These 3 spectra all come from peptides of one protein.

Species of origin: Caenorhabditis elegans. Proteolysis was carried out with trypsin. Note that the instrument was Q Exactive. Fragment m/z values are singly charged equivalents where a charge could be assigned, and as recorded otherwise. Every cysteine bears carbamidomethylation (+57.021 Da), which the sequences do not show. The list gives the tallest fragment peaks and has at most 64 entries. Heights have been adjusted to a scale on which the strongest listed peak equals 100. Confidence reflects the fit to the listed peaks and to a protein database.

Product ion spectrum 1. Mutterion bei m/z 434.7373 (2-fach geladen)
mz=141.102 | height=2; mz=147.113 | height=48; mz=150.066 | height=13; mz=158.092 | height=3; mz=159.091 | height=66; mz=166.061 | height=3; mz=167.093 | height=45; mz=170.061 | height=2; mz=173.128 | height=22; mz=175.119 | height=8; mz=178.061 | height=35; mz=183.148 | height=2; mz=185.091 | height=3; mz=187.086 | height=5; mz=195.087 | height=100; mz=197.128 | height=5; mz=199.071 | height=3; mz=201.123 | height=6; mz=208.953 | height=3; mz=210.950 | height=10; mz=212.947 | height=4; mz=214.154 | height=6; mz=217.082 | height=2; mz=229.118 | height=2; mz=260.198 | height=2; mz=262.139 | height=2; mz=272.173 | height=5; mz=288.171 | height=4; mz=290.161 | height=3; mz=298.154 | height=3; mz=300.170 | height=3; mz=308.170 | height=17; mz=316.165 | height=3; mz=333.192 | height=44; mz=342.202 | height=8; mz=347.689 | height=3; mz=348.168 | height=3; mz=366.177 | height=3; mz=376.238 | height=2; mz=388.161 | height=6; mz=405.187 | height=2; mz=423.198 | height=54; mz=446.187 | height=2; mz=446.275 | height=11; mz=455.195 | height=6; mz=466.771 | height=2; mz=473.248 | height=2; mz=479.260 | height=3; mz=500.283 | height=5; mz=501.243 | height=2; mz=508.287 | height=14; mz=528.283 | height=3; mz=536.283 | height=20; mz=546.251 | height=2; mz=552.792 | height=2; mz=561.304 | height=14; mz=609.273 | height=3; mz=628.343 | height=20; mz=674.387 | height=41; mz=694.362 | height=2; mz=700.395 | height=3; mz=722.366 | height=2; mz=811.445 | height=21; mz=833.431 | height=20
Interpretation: GHLDIWK (almost certain)
Marked peaks:
mz=141.102 | height=2 | label=?; mz=147.113 | height=48 | label=y1; mz=150.066 | height=13 | label=?; mz=158.092 | height=3 | label=?; mz=159.091 | height=66 | label=imm. W; mz=166.061 | height=3 | label=?; mz=167.093 | height=45 | label=a2; mz=170.061 | height=2 | label=?; mz=173.128 | height=22 | label=?; mz=175.119 | height=8 | label=?; mz=178.061 | height=35 | label=?; mz=183.148 | height=2 | label=?; mz=185.091 | height=3 | label=?; mz=187.086 | height=5 | label=?; mz=195.087 | height=100 | label=b2; mz=197.128 | height=5 | label=?; mz=199.071 | height=3 | label=?; mz=201.123 | height=6 | label=internal LD-CO; mz=208.953 | height=3 | label=?; mz=210.950 | height=10 | label=?; mz=212.947 | height=4 | label=?; mz=214.154 | height=6 | label=?; mz=217.082 | height=2 | label=?; mz=229.118 | height=2 | label=internal LD; mz=260.198 | height=2 | label=?; mz=262.139 | height=2 | label=?; mz=272.173 | height=5 | label=internal IW-CO; mz=288.171 | height=4 | label=?; mz=290.161 | height=3 | label=b3-H2O; mz=298.154 | height=3 | label=?; mz=300.170 | height=3 | label=internal IW; mz=308.170 | height=17 | label=b3; mz=316.165 | height=3 | label=y2-NH3; mz=333.192 | height=44 | label=y2; mz=342.202 | height=8 | label=internal LDI; mz=347.689 | height=3 | label=?; mz=348.168 | height=3 | label=?; mz=366.177 | height=3 | label=internal HLD; mz=376.238 | height=2 | label=?; mz=388.161 | height=6 | label=?; mz=405.187 | height=2 | label=b4-H2O; mz=423.198 | height=54 | label=b4; mz=446.187 | height=2 | label=?; mz=446.275 | height=11 | label=y3; mz=455.195 | height=6 | label=?; mz=466.771 | height=2 | label=?; mz=473.248 | height=2 | label=?; mz=479.260 | height=3 | label=internal HLDI; mz=500.283 | height=5 | label=?; mz=501.243 | height=2 | label=?; mz=508.287 | height=14 | label=a5; mz=528.283 | height=3 | label=internal LDIW; mz=536.283 | height=20 | label=b5; mz=546.251 | height=2 | label=?; mz=552.792 | height=2 | label=?; mz=561.304 | height=14 | label=y4; mz=609.273 | height=3 | label=?; mz=628.343 | height=20 | label=?; mz=674.387 | height=41 | label=y5; mz=694.362 | height=2 | label=a6; mz=700.395 | height=3 | label=?; mz=722.366 | height=2 | label=b6; mz=811.445 | height=21 | label=y6; mz=833.431 | height=20 | label=?

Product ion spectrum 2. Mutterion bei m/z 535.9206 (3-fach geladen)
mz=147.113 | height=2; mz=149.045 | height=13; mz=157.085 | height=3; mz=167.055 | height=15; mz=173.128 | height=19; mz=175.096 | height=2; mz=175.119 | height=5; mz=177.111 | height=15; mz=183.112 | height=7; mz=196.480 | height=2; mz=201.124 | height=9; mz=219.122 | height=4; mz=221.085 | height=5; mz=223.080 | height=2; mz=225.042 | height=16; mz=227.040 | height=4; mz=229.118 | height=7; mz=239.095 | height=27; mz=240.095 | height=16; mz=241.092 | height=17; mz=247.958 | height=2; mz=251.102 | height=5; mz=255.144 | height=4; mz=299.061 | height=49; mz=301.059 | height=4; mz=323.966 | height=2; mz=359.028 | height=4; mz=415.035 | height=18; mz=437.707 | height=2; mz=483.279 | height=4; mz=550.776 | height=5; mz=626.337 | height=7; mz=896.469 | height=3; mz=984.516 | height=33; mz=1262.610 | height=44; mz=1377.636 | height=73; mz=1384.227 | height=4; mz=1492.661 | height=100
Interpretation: LDDYDAMRPAWPR (almost certain)
Marked peaks:
mz=147.113 | height=2 | label=?; mz=149.045 | height=13 | label=?; mz=157.085 | height=3 | label=?; mz=167.055 | height=15 | label=?; mz=173.128 | height=19 | label=?; mz=175.096 | height=2 | label=?; mz=175.119 | height=5 | label=y1; mz=177.111 | height=15 | label=?; mz=183.112 | height=7 | label=?; mz=196.480 | height=2 | label=?; mz=201.124 | height=9 | label=a2; mz=219.122 | height=4 | label=?; mz=221.085 | height=5 | label=?; mz=223.080 | height=2 | label=?; mz=225.042 | height=16 | label=?; mz=227.040 | height=4 | label=?; mz=229.118 | height=7 | label=b2; mz=239.095 | height=27 | label=?; mz=240.095 | height=16 | label=?; mz=241.092 | height=17 | label=?; mz=247.958 | height=2 | label=?; mz=251.102 | height=5 | label=?; mz=255.144 | height=4 | label=y2-NH3; mz=299.061 | height=49 | label=?; mz=301.059 | height=4 | label=?; mz=323.966 | height=2 | label=?; mz=359.028 | height=4 | label=?; mz=415.035 | height=18 | label=?; mz=437.707 | height=2 | label=?; mz=483.279 | height=4 | label=?; mz=550.776 | height=5 | label=?; mz=626.337 | height=7 | label=y5; mz=896.469 | height=3 | label=?; mz=984.516 | height=33 | label=y8; mz=1262.610 | height=44 | label=y10; mz=1377.636 | height=73 | label=y11; mz=1384.227 | height=4 | label=?; mz=1492.661 | height=100 | label=y12

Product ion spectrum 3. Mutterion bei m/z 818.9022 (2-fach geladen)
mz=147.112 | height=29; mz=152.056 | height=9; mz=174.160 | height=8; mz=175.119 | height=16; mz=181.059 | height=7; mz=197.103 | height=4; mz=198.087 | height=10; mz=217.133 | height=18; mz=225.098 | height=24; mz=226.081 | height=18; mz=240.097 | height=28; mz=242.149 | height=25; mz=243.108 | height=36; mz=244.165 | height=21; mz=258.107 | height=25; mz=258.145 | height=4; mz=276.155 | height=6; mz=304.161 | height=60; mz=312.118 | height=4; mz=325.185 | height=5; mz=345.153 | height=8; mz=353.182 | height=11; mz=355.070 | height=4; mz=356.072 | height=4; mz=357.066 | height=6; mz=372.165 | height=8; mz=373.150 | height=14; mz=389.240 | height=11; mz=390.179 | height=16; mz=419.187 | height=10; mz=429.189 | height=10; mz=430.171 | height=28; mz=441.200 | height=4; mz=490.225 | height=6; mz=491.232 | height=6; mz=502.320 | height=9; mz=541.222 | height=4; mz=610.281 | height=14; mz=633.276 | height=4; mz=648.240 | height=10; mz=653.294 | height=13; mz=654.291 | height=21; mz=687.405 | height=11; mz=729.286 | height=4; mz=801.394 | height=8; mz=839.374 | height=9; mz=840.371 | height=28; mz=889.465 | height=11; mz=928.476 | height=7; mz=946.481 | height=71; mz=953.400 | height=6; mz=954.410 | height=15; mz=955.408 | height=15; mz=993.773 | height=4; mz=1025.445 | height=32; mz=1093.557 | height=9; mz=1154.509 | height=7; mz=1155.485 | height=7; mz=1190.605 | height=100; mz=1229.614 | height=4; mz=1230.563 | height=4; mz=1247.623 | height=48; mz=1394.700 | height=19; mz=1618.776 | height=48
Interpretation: QNFGPFGSDNALLEK (almost certain)
Marked peaks:
mz=147.112 | height=29 | label=y1; mz=152.056 | height=9 | label=?; mz=174.160 | height=8 | label=?; mz=175.119 | height=16 | label=?; mz=181.059 | height=7 | label=?; mz=197.103 | height=4 | label=?; mz=198.087 | height=10 | label=?; mz=217.133 | height=18 | label=?; mz=225.098 | height=24 | label=b2-H2O; mz=226.081 | height=18 | label=b2-NH3; mz=240.097 | height=28 | label=?; mz=242.149 | height=25 | label=?; mz=243.108 | height=36 | label=b2; mz=244.165 | height=21 | label=?; mz=258.107 | height=25 | label=?; mz=258.145 | height=4 | label=y2-H2O; mz=276.155 | height=6 | label=y2; mz=304.161 | height=60 | label=?; mz=312.118 | height=4 | label=?; mz=325.185 | height=5 | label=?; mz=345.153 | height=8 | label=?; mz=353.182 | height=11 | label=?; mz=355.070 | height=4 | label=?; mz=356.072 | height=4 | label=?; mz=357.066 | height=6 | label=?; mz=372.165 | height=8 | label=b3-H2O; mz=373.150 | height=14 | label=b3-NH3; mz=389.240 | height=11 | label=y3; mz=390.179 | height=16 | label=b3; mz=419.187 | height=10 | label=?; mz=429.189 | height=10 | label=b4-H2O; mz=430.171 | height=28 | label=b4-NH3; mz=441.200 | height=4 | label=?; mz=490.225 | height=6 | label=?; mz=491.232 | height=6 | label=?; mz=502.320 | height=9 | label=y4; mz=541.222 | height=4 | label=?; mz=610.281 | height=14 | label=?; mz=633.276 | height=4 | label=?; mz=648.240 | height=10 | label=?; mz=653.294 | height=13 | label=?; mz=654.291 | height=21 | label=?; mz=687.405 | height=11 | label=y6; mz=729.286 | height=4 | label=?; mz=801.394 | height=8 | label=?; mz=839.374 | height=9 | label=?; mz=840.371 | height=28 | label=?; mz=889.465 | height=11 | label=y8; mz=928.476 | height=7 | label=y9-H2O; mz=946.481 | height=71 | label=y9; mz=953.400 | height=6 | label=?; mz=954.410 | height=15 | label=?; mz=955.408 | height=15 | label=?; mz=993.773 | height=4 | label=?; mz=1025.445 | height=32 | label=?; mz=1093.557 | height=9 | label=y10; mz=1154.509 | height=7 | label=?; mz=1155.485 | height=7 | label=?; mz=1190.605 | height=100 | label=y11; mz=1229.614 | height=4 | label=y12-H2O; mz=1230.563 | height=4 | label=b12-H2O; mz=1247.623 | height=48 | label=y12; mz=1394.700 | height=19 | label=y13; mz=1618.776 | height=48 | label=?

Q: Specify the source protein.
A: TruB_N domain-containing protein (CELE_Y43B11AR.3, Q9N3X3).

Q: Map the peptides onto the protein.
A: GHLDIWK (2-8), QNFGPFGSDNALLEK (252-266), LDDYDAMRPAWPR (321-333).

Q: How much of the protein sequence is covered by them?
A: 35 of 335 residues (10%).